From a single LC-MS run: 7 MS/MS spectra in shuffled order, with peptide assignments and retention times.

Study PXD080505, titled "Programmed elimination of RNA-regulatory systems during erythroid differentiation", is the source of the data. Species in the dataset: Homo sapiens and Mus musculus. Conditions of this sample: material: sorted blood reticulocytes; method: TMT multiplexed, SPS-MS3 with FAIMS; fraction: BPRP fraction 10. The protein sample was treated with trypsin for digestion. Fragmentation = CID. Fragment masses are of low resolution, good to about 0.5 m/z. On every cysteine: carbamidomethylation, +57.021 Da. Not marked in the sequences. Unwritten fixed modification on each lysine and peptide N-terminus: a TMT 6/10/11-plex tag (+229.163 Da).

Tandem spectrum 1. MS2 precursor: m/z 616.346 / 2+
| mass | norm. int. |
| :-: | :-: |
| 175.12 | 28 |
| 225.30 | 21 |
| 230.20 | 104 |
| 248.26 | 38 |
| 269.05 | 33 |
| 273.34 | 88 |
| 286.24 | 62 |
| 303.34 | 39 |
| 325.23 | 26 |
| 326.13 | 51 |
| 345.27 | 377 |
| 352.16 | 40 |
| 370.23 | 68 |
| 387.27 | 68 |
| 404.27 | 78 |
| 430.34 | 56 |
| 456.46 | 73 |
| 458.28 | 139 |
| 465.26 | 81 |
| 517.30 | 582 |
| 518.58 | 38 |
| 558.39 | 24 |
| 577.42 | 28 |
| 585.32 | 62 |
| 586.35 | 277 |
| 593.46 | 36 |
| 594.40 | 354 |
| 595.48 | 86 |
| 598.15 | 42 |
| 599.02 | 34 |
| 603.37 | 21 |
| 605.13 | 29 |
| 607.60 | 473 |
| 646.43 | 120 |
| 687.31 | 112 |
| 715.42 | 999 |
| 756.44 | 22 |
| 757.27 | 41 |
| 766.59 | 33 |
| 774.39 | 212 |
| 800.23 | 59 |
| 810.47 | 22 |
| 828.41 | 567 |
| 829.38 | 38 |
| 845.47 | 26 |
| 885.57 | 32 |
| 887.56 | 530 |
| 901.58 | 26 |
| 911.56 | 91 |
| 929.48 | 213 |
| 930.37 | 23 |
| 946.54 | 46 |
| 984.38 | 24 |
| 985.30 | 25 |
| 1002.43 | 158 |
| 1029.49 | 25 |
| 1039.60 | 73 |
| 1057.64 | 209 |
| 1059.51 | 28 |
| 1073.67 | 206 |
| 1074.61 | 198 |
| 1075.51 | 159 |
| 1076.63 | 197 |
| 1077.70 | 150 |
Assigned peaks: y1 = 175.12; y2-NH3 = 286.24; b1 = 345.27; y3-NH3 = 387.27; y3 = 404.27; a2 = 430.34; b2 = 458.28; y4 = 517.30; a3 = 558.39; b3 = 586.35; prec-H2O++ = 607.60; y5 = 646.43; b4 = 715.42; y6-H2O = 756.44; y6 = 774.39; b5-H2O = 810.47; b5 = 828.41; b5 isotope = 829.38; y7 = 887.56; b6-H2O = 911.56; b6 = 929.48; b6 isotope = 930.37; b7-H2O = 1039.60; b7 = 1057.64
First choice: DLQEITQR
Reliability: 0.99
RT (min): 24.1

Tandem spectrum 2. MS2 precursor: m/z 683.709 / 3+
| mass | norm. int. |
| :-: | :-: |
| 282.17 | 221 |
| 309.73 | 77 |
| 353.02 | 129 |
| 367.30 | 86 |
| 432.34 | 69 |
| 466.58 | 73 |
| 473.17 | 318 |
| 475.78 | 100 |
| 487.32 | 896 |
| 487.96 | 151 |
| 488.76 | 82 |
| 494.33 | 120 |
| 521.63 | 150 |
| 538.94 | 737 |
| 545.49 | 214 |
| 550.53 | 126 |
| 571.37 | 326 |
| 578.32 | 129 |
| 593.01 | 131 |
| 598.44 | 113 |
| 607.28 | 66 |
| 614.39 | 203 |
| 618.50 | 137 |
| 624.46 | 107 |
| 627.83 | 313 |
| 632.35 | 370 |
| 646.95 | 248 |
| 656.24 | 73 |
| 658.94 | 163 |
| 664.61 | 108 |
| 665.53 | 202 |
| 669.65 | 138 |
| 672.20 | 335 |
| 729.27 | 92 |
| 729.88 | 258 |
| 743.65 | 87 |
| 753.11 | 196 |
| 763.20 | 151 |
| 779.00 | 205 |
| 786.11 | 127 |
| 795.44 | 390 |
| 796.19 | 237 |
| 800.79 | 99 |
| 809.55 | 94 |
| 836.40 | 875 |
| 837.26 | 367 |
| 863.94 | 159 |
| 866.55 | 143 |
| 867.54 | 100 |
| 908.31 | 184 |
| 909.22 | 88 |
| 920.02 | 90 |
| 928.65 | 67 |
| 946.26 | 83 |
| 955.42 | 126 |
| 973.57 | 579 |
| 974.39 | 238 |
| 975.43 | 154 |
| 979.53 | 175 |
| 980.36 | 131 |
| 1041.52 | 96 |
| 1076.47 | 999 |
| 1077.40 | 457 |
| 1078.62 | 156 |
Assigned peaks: b3++ = 309.73; y4 = 432.34; b6++ = 487.32; y10++ = 538.94; y5 = 545.49; b8++ = 571.37; y11++ = 607.28; y6-H2O = 614.39; b3 = 618.50; b9++ = 627.83; y6 = 632.35; b11++ = 753.11; y7 = 795.44; b12++ = 809.55; b5 = 836.40; b5 isotope = 837.26; y8 = 908.31; y8 isotope = 909.22; b6-H2O = 955.42; b6 = 973.57; b6 isotope = 974.39; y9 = 979.53; y9 isotope = 980.36; y10 = 1076.47; y10 isotope = 1077.40
First choice: QYPFAHPAIYSLLSGR
Reliability: 0.99
RT (min): 79.2

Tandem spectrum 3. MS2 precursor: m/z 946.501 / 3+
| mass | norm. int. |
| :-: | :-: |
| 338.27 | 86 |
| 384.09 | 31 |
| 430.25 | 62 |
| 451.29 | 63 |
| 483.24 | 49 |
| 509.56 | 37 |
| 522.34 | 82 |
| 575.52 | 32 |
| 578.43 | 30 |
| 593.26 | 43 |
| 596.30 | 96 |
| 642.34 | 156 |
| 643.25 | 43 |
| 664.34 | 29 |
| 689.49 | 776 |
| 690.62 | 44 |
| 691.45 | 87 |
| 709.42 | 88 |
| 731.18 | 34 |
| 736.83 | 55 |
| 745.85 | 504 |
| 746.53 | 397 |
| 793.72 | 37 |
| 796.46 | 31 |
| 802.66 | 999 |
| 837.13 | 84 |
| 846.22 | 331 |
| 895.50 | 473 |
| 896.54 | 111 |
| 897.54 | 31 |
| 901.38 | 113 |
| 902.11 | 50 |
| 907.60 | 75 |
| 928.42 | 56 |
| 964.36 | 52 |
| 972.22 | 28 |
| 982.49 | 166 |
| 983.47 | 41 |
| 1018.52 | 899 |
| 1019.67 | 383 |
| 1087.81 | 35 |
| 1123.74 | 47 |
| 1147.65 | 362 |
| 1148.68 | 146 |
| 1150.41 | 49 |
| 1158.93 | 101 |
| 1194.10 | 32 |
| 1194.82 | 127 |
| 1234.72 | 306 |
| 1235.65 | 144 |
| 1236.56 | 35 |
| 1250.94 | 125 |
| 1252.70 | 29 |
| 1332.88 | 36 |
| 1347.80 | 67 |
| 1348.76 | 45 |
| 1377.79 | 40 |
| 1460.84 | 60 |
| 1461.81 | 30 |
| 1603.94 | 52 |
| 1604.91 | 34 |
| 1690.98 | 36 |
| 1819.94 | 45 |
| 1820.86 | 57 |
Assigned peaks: y2 = 338.27; b2 = 430.25; y3 = 451.29; y4 = 522.34; y5 = 593.26; b4 = 642.34; b4 isotope = 643.25; y6 = 664.34; b12++ = 689.49; y13++ = 731.18; b13-H2O++ = 736.83; b13++ = 745.85; b6 = 796.46; b14++ = 802.66; b15-H2O++ = 837.13; b15++ = 846.22; b7 = 895.50; b7 isotope = 896.54; b16-H2O++ = 901.38; y17++ = 928.42; y18++ = 972.22; b8 = 982.49; b8 isotope = 983.47; y9 = 1018.52; y9 isotope = 1019.67; b19++ = 1087.81; y10 = 1147.65; y10 isotope = 1148.68; b21++ = 1158.93; b22++ = 1194.10; y11 = 1234.72; y11 isotope = 1235.65; b23++ = 1250.94; y12 = 1347.80; y12 isotope = 1348.76; b12 = 1377.79; y13 = 1460.84; y13 isotope = 1461.81; b14 = 1603.94; b14 isotope = 1604.91; b15 = 1690.98; b16 = 1819.94; b16 isotope = 1820.86
First choice: AEPDPGVSPAQVLLSEPQEAAALYR
Reliability: 0.99
RT (min): 81.3

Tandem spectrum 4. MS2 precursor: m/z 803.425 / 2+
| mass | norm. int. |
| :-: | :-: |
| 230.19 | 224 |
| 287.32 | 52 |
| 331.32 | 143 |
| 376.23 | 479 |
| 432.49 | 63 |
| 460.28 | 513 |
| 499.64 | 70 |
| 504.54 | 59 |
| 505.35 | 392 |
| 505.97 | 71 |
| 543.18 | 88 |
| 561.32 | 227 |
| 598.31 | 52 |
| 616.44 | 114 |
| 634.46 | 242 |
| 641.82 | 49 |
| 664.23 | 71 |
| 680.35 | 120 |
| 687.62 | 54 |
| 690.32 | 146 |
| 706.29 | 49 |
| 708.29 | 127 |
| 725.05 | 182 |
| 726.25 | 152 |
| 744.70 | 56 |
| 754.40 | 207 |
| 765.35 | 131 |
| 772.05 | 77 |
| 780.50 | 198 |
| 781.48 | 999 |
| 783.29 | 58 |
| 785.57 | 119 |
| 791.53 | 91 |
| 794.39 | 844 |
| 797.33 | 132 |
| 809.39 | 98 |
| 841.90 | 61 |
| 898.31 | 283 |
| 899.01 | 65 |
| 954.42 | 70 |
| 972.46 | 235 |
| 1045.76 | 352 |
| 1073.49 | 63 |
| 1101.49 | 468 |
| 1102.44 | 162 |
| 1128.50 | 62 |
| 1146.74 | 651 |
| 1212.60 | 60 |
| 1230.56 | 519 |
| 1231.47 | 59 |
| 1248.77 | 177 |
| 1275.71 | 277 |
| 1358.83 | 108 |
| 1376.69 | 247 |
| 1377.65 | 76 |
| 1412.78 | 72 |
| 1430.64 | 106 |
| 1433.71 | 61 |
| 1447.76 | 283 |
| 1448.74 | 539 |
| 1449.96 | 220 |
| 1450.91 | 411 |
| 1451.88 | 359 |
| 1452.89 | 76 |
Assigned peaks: b1 = 331.32; y1 = 376.23; b2 = 460.28; y2 = 505.35; b3-H2O = 543.18; b3 = 561.32; y3-H2O = 616.44; y3 = 634.46; a4 = 680.35; b4-H2O = 690.32; b4 = 708.29; y4-NH3 = 780.50; b5-H2O = 791.53; prec-H2O++ = 794.39; y4 = 797.33; b5 = 809.39; y5 = 898.31; b6-H2O = 954.42; b6 = 972.46; y6 = 1045.76; a7 = 1073.49; b7 = 1101.49; b7 isotope = 1102.44; y7-H2O = 1128.50; y7 = 1146.74; b8-H2O = 1212.60; b8 = 1230.56; b8 isotope = 1231.47; y8 = 1275.71
First choice: TETFTYEEK
Reliability: 0.99
RT (min): 28.5

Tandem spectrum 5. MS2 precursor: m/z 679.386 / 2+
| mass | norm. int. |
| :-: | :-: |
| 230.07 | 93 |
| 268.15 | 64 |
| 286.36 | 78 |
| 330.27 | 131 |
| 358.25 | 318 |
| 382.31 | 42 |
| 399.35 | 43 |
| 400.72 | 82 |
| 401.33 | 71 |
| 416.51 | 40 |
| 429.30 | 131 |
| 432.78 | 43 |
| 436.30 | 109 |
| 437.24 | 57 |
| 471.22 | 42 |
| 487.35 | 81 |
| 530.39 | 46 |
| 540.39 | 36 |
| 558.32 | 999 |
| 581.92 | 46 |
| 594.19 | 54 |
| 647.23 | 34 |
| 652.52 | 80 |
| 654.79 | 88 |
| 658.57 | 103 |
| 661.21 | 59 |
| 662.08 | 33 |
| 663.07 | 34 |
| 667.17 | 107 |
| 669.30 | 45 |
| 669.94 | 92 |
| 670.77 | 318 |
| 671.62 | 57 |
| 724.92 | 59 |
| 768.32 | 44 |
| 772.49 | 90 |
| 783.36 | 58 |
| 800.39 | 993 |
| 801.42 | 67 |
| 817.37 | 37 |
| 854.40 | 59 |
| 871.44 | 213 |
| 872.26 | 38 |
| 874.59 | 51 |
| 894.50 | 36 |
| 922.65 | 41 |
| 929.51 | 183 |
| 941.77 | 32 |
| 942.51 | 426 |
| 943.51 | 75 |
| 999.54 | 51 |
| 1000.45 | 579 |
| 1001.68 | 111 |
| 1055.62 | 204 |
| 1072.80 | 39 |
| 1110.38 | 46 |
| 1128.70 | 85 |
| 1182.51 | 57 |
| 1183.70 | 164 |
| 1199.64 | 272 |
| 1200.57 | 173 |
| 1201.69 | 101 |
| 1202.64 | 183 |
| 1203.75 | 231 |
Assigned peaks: a1 = 330.27; b1 = 358.25; y7++ = 400.72; a2 = 401.33; b2 = 429.30; y4 = 487.35; a3 = 530.39; y5 or b3 = 558.32; y6-H2O = 669.30; prec-H2O++ = 670.77; a5 = 772.49; y7 or b5 = 800.39; b6-NH3 = 854.40; b6 = 871.44; b6 isotope = 872.26; y8 = 929.51; b7 = 942.51; b7 isotope = 943.51; y9 = 1000.45; b8 = 1055.62; b9 = 1183.70
First choice: QAELEAAIQR
Reliability: 0.99
RT (min): 29.1

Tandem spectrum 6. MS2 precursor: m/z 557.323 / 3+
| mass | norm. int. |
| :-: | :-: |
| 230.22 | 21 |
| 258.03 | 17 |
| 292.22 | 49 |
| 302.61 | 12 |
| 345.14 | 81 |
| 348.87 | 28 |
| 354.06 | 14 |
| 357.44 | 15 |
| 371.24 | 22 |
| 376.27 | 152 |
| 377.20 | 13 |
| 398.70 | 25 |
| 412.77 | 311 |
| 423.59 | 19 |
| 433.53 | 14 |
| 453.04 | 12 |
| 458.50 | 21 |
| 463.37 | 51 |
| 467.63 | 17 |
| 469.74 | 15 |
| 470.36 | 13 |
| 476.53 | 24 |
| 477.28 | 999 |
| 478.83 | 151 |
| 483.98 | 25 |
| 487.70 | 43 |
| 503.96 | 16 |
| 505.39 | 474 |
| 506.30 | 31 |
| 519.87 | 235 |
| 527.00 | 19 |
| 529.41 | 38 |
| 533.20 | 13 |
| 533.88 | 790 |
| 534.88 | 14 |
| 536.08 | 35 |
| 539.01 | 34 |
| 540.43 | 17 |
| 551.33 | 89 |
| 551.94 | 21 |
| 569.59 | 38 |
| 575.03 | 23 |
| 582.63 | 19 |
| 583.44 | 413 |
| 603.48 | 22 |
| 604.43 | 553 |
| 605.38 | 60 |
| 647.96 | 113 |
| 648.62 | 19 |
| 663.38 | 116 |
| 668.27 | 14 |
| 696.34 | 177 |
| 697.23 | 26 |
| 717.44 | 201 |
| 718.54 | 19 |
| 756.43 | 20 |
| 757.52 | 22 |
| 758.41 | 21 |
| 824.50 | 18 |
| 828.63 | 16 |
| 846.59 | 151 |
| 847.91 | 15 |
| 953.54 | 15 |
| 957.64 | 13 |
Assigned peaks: b3++ = 292.22; b1 = 345.14; b4++ = 348.87; y1 = 376.27; y1 isotope = 377.20; b5++ = 412.77; b6++ = 477.28; y6-H2O++ = 478.83; y2 = 505.39; y2 isotope = 506.30; b7++ = 533.88; prec-H2O+++ = 551.33; b8++ or b3 = 583.44; y3 = 604.43; y3 isotope = 605.38; b9++ = 647.96; y9++ = 663.38; b4 = 696.34; b4 isotope = 697.23; y4 = 717.44; y4 isotope = 718.54; y5 = 846.59
First choice: DTHIQEIVEK
Reliability: 0.99
RT (min): 33.1

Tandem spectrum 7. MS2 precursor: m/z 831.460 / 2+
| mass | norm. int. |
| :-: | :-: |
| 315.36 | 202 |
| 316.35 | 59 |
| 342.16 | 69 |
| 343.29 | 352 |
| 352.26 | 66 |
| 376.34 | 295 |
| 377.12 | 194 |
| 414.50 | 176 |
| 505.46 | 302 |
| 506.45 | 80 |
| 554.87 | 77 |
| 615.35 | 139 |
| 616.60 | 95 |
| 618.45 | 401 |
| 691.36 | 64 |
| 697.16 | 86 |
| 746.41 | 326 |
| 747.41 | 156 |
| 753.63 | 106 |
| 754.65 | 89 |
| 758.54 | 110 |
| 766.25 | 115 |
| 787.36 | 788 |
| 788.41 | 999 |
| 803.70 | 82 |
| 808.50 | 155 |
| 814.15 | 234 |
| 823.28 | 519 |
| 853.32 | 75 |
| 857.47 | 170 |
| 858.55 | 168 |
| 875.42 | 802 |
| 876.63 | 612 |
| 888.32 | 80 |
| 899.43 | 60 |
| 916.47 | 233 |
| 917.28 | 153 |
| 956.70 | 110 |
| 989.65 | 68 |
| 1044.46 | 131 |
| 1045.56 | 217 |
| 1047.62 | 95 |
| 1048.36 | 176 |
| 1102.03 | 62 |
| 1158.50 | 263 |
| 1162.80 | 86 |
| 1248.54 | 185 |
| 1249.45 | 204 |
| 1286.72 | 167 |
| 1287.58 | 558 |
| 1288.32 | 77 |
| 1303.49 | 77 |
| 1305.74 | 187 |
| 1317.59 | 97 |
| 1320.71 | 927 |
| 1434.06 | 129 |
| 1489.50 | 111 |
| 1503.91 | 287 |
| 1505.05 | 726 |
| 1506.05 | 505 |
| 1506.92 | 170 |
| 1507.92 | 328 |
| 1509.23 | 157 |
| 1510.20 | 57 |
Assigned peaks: a1 = 315.36; b1 = 343.29; y1 = 376.34; b2 = 414.50; y2 = 505.46; y2 isotope = 506.45; b4 = 615.35; y3 = 618.45; y4 = 746.41; y4 isotope = 747.41; b6 = 787.36; prec-NH3++ = 823.28; y5-H2O = 857.47; y5 = 875.42; b7-NH3 = 899.43; b7 = 916.47; b7 isotope = 917.28; b8 = 1044.46; y7 = 1047.62; y9 = 1248.54; b10 = 1286.72
First choice: IASNGDEQLEK
Reliability: 0.99
RT (min): 25.9